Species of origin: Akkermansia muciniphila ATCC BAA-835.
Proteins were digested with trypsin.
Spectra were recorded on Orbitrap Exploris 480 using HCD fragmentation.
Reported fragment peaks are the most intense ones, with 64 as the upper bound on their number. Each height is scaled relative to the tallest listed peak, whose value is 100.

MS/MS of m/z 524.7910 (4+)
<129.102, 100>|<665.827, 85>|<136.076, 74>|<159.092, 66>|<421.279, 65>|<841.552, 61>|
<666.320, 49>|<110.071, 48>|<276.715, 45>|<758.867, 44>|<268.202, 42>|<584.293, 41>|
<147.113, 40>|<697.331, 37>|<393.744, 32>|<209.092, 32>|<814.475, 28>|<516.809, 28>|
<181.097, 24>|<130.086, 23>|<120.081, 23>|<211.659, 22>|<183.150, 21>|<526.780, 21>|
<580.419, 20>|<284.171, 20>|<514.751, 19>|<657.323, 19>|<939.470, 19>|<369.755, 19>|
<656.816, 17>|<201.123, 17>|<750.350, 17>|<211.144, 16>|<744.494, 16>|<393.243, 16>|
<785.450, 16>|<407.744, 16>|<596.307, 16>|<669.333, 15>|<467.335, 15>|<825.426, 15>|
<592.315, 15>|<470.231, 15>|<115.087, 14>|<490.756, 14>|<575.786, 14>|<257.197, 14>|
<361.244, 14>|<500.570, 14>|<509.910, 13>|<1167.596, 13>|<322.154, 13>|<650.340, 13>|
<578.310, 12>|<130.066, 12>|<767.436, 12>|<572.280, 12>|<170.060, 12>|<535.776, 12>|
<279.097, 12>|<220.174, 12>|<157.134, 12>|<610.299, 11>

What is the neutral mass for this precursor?
Subtract 1.00728 from the m/z and multiply the result by 4: 2095.135 Da.

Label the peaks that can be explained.
110.07	imm H
129.10	b2++
130.09	y1-NH3
136.08	imm Y
147.11	y1
159.09	imm W
183.15	internal PI-CO
211.14	internal PI
257.20	b2
279.10	internal YD
284.17	y2
467.34	b4
526.78	y8++
575.79	y9-NH3++
580.42	b5
584.29	y9++
610.30	y4
656.82	y10-H2O++
657.32	y10-H2O++ M+1
665.83	y10++
697.33	y5
750.35	y11-NH3++
758.87	y11++
825.43	y6
939.47	y7

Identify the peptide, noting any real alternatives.
KKPILWYDINKSYYHK
How sure: very high, 99%

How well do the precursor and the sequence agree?
theoretical_mz=524.7886; error=+4.5 ppm.